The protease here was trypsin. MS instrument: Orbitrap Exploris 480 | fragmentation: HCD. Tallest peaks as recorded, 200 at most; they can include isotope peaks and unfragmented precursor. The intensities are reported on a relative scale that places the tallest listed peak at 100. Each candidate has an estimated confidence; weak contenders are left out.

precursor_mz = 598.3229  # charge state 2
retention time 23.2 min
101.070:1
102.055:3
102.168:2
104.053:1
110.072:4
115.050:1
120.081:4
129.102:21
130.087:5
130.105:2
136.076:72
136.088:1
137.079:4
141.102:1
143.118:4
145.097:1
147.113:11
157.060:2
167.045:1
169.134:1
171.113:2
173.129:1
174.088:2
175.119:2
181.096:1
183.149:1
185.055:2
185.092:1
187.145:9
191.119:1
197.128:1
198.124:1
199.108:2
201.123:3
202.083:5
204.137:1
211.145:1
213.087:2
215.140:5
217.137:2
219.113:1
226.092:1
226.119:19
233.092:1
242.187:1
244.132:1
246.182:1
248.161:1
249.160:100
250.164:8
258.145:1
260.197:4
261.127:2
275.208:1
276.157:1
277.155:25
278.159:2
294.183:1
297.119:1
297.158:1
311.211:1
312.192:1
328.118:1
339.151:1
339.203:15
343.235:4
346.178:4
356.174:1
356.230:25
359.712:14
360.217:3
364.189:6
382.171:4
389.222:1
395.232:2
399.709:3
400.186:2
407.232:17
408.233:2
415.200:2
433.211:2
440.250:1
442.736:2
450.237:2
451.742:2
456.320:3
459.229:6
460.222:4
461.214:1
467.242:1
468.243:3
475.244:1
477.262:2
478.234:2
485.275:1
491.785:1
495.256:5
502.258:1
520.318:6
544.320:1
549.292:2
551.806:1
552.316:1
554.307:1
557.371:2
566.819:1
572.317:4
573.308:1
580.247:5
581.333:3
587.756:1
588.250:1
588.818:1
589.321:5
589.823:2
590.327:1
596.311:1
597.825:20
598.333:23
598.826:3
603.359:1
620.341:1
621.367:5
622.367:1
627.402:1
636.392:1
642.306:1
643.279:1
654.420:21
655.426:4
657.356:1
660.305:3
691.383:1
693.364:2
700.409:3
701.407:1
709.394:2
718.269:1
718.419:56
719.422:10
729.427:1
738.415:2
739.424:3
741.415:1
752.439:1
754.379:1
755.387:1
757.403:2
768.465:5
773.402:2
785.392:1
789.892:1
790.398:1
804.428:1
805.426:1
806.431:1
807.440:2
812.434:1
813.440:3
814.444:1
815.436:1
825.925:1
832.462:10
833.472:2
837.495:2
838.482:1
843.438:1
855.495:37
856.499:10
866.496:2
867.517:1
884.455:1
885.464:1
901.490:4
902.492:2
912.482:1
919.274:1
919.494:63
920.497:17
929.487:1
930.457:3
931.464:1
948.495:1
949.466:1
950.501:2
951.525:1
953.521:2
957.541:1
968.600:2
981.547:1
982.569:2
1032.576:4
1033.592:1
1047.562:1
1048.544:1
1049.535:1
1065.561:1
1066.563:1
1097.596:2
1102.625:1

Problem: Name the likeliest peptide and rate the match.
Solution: YISNPTIM[+15.9949]LK
Probability: 99%

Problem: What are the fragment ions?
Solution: 104.053 -> imm(M), 129.102 -> y1-H2O, 130.087 -> y1-NH3, 130.105 -> y1-H2O iso1, 136.076 -> imm(Y), 137.079 -> imm(Y) iso1, 147.113 -> y1, 171.113 -> internal PT-CO, 173.129 -> internal IS-CO, 174.088 -> internal SN-CO, 181.096 -> internal PT-H2O, 187.145 -> internal TI-CO, 197.128 -> internal TI-H2O, 199.108 -> internal PT, 201.123 -> internal IS, 202.083 -> internal SN, 215.140 -> internal TI, 242.187 -> y2-H2O, 249.160 -> a2, 250.164 -> a2 iso1, 260.197 -> y2, 261.127 -> internal IM[+15.9949], 277.155 -> b2, 278.159 -> b2 iso1, 294.183 -> internal PTI-H2O, 312.192 -> internal PTI, 343.235 -> y3-CH4SO, 346.178 -> b3-H2O, 359.712 -> y6^2, 360.217 -> y6^2 iso1, 364.189 -> b3, 389.222 -> y3-H2O, 400.186 -> internal SNPT, 407.232 -> y3, 408.233 -> y3 iso1, 450.237 -> a4, 451.742 -> y8-NH3^2, 456.320 -> y4-CH4SO, 459.229 -> internal PTIM[+15.9949], 460.222 -> b4-H2O, 478.234 -> b4, 520.318 -> y4, 557.371 -> y5-CH4SO, 572.317 -> internal PTIM[+15.9949]L, 589.321 -> precursor-H2O^2, 589.823 -> precursor-H2O^2 iso1, 590.327 -> precursor-H2O^2 iso2, 603.359 -> y5-H2O, 621.367 -> y5, 622.367 -> y5 iso1, 654.420 -> y6-CH4SO, 655.426 -> y6-CH4SO iso1, 700.409 -> y6-H2O, 701.407 -> y6-H2O iso1, 718.419 -> y6, 719.422 -> y6 iso1, 768.465 -> y7-CH4SO, 815.436 -> y7-NH3, 832.462 -> y7, 833.472 -> y7 iso1, 855.495 -> y8-CH4SO, 856.499 -> y8-CH4SO iso1, 901.490 -> y8-H2O, 902.492 -> y8-H2O iso1, 919.494 -> y8, 920.497 -> y8 iso1, 1032.576 -> y9, 1049.535 -> b9

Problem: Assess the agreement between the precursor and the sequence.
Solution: The error is -0.5 ppm, given a calculated m/z of 598.3232.